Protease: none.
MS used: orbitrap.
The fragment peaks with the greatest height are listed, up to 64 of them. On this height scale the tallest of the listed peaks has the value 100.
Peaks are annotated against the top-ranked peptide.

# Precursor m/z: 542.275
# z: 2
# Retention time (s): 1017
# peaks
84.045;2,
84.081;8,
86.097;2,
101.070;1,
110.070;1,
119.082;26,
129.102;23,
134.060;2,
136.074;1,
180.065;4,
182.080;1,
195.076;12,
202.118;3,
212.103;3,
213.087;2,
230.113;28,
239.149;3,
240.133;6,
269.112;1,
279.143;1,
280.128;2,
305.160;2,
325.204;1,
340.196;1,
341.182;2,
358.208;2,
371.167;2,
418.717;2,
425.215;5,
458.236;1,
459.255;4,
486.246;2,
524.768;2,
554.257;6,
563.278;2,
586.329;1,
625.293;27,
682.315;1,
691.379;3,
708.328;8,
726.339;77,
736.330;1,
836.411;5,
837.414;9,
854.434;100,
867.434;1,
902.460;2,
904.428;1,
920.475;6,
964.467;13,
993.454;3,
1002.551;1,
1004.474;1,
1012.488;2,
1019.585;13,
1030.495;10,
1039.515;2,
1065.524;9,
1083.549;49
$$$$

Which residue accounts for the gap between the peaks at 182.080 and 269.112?
The match is serine (S): gap 87.032, residue mass 87.032.

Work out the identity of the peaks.
- Imm-E-H2O, 84.045
- Imm-K-NH3, 84.081
- Imm-Q, 101.070
- Imm-Y, 136.074
- y1, 182.080
- a2, 202.118
- b2-H2O, 212.103
- b2-NH3, 213.087
- b2, 230.113
- y2, 269.112
- b3-H2O, 340.196
- b3-NH3, 341.182
- b3, 358.208
- y7-H2O++, 418.717
- y3, 425.215
- int. TAER, 458.236
- b4, 459.255
- y4, 554.257
- y5, 625.293
- y6-H2O, 708.328
- y6, 726.339
- y7-NH3, 837.414
- y7, 854.434
- b8, 902.460

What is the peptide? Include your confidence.
1) TQKTAERSY - 99%

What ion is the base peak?
Ion: y7. m/z: 854.434. Corresponds to the last 7 residues (KTAERSY), charge 1+.

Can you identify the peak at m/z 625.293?
For m/z 625.293, the assignment is y5: the last 5 residues (AERSY), charge 1+.

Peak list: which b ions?
b2, b3, b4 and b8.